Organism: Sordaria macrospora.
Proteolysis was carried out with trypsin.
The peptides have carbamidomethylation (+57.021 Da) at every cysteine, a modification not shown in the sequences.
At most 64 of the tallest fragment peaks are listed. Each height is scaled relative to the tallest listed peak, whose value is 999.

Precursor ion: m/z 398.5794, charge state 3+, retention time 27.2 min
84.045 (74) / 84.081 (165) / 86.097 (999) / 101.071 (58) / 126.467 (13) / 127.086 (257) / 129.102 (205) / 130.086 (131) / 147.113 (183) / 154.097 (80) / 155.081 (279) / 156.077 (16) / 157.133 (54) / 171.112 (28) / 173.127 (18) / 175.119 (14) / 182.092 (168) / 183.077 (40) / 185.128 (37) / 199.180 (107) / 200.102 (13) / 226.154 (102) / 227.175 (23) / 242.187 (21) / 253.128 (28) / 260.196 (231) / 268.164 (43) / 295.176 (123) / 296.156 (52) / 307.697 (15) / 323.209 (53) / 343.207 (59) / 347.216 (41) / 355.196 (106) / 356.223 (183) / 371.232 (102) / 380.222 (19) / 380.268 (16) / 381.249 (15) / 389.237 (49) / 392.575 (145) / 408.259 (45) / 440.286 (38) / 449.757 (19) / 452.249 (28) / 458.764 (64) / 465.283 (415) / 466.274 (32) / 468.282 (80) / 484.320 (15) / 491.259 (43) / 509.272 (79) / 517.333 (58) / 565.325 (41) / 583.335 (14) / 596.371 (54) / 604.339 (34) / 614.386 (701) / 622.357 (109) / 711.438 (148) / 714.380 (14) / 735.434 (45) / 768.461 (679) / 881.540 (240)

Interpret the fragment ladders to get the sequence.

The precursor ion at m/z 398.5794 carries charge 3+, so its neutral mass is 1192.716 Da.

From the C-terminus, the y series, with water plus one proton (19.018) as its origin:
y1 147.113: +128.095 = K
y2 260.196: +113.083 = L/I
y3 389.237: +129.041 = E
y4 517.333: +128.096 = K
y5 614.386: +97.053 = P
y6 711.438: +97.052 = P
y7 768.461: +57.023 = G
y8 881.540: +113.079 = L/I
Intact peptide (MH+) less the final y ion: 312.18 = a mass that would fit R + R

Putting the steps together: [gap 312.18]LGPPKELK. This is not a full sequence. L stands for leucine or isoleucine, which have the same mass.

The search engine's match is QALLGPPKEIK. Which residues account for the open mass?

- QAL: calculated 312.180, observed 312.18
Calculated mass 1192.718 Da; observed 1192.716 Da.

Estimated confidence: almost certain, 99%
Fragment annotation: 147.113 y1; 260.196 y2; 389.237 y3; 517.333 y4; 614.386 y5; 307.697 y5²⁺; 711.438 y6; 356.223 y6²⁺; 768.461 y7; 881.540 y8; 200.102 b2; 129.102 y1-H2O; 130.086 y1-NH3; 242.187 y2-H2O; 371.232 y3-H2O; 596.371 y5-H2O; 347.216 y6-H2O²⁺; 182.092 b2-H2O; 183.077 b2-NH3; 295.176 b3-H2O; 296.156 b3-NH3; 408.259 b4-H2O; 465.283 b5-H2O; 458.764 b9-H2O²⁺; 101.071 a1; 392.575 precursor-H2O³⁺; 127.086 GP-CO internal; 155.081 GP internal; 157.133 AL-CO internal; 171.112 LG internal; 185.128 AL internal; 199.180 LL-CO internal; 226.154 PK internal; 227.175 LL internal; 268.164 LGP internal; 323.209 PPK internal; 355.196 PKE internal; 381.249 LLGP internal; 452.249 PPKE internal; 468.282 PKEI internal; 84.045 immonium E-H2O; 84.081 immonium K-NH3; 86.097 immonium L/I